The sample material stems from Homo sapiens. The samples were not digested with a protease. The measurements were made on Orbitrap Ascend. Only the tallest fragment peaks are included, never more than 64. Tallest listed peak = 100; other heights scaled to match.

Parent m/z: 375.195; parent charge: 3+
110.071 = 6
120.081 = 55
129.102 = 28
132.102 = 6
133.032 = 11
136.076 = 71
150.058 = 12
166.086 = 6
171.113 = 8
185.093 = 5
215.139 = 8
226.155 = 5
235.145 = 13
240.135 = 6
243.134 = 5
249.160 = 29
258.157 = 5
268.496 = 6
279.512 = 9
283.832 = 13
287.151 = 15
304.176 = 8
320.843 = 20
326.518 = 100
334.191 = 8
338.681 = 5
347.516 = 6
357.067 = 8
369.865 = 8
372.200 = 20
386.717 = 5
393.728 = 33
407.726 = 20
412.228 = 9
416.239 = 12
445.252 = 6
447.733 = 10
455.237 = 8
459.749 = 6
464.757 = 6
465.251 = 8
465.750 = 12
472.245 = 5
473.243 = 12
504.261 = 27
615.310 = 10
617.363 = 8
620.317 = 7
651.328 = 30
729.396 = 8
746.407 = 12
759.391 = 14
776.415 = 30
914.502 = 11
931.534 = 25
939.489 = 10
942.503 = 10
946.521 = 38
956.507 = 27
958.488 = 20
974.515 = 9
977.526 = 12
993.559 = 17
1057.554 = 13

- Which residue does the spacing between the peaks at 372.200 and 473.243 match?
  The gap amounts to 101.043; the matching residue is threonine (T) at residue mass 101.048.

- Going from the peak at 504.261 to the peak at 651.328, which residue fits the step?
  Here the gap is 147.067, a match for phenylalanine (F) with its residue mass of 147.068.

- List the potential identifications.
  {"RTNTFRPTM": "almost certain"}

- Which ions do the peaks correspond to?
  120.081 → immonium F
150.058 → y1
258.157 → b2
372.200 → b3
445.252 → a4
455.237 → b4-H2O
473.243 → b4
504.261 → y4
620.317 → b5
651.328 → y5
759.391 → b6-NH3
776.415 → b6
946.521 → a8
956.507 → b8-H2O
974.515 → b8

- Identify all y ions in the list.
  y1, y4 and y5.

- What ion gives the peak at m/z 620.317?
  The ion at m/z 620.317 is b5, corresponding to the first 5 residues (RTNTF), charge 1+.

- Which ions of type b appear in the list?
  b2, b3, b4, b5, b6 and b8.

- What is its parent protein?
  Autotaxin (ENPP2, Q13822), residues 536 to 544.